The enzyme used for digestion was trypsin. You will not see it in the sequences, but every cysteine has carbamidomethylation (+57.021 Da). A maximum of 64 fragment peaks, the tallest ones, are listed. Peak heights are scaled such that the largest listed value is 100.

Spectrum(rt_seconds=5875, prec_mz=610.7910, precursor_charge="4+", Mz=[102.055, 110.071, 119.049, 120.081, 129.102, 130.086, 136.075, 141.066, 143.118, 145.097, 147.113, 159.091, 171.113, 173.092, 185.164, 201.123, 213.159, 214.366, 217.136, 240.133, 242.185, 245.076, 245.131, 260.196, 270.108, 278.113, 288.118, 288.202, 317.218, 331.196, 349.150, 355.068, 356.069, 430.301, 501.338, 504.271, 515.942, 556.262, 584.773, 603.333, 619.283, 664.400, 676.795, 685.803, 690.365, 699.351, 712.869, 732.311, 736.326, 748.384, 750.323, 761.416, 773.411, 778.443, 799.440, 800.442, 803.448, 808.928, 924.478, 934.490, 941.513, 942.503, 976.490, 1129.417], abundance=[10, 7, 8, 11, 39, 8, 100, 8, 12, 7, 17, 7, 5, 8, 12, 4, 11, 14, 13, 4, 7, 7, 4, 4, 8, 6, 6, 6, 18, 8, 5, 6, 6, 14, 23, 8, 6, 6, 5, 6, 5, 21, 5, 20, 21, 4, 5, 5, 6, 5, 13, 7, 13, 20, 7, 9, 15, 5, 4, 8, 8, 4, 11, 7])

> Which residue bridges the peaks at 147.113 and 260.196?
Observed 113.083, residue mass 113.084, matched to leucine or isoleucine (L/I).

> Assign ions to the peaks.
y1 +K at 147.113, y2 +L at 260.196, y3 +G at 317.218, y4 +L at 430.301, y5 +A at 501.338, y6 +Y at 664.400, y7 +N at 778.443, y8 +Y at 941.513, b2 +IK at 242.185, b10(2+) at 556.262, b11(2+) +G at 584.773, b13(2+) +SD at 685.803, b14(2+) +E at 750.323, y1-H2O at 129.102, y1-NH3 at 130.086, y7-NH3 at 761.416, y8-NH3 at 924.478, b12-H2O(2+) at 619.283, b13-H2O(2+) at 676.795, LG-CO internal at 143.118, LG internal at 171.113, DE internal at 245.076, YN internal at 278.113, NYA internal at 349.150, E immonium at 102.055, H immonium at 110.071, Y immonium at 136.075

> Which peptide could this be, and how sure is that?
IKIEGHCDASGSDEYNYALGLK
Estimated probability: 99%

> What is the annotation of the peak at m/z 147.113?
Peak at m/z 147.113, assigned y1: the last residue (K), charge 1+.

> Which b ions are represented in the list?
b2, b10, b11, b13 and b14.

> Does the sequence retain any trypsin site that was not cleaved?
It contains 1, located after K2.

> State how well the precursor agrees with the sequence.
Referenced to the computed m/z of 610.7917, the error is -1.1 ppm.